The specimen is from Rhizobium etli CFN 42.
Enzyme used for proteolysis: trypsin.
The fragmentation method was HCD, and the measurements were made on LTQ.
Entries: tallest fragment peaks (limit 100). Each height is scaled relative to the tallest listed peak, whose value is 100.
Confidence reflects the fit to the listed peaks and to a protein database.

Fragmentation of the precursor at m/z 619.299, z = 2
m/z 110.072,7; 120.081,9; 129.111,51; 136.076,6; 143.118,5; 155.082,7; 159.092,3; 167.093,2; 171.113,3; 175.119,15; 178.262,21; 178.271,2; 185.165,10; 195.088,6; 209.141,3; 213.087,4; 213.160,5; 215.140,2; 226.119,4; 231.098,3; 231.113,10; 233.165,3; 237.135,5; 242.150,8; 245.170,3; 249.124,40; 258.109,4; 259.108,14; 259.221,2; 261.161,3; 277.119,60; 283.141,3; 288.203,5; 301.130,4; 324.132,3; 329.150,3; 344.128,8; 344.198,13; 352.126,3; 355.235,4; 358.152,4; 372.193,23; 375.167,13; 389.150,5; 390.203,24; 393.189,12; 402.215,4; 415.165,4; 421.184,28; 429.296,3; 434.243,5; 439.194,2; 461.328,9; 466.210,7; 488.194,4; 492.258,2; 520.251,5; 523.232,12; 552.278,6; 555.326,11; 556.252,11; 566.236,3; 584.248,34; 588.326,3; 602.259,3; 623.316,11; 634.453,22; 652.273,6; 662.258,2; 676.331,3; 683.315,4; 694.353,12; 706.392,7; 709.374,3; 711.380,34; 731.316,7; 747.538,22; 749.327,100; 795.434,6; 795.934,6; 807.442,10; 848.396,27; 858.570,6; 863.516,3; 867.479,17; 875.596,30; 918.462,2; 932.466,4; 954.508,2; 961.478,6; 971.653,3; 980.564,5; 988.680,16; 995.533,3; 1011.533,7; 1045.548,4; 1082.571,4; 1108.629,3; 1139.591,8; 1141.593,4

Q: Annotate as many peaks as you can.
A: immonium H 110.072 | immonium F 120.081 | immonium Y 136.076 | a2 249.124 | b2-H2O 259.108 | b2 277.119 | internal EGH 324.132 | y2 329.150 | internal GHY 358.152 | b3-H2O 372.193 | y6++ 375.167 | b3 390.203 | internal PEGH 421.184 | y3 466.210 | y4 523.232 | internal PEGHY 584.248 | y5 652.273 | y6-H2O 731.316 | y6 749.327 | y7 848.396 | y8 961.478

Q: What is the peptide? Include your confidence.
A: {"EFIVPEGHYF": "high"}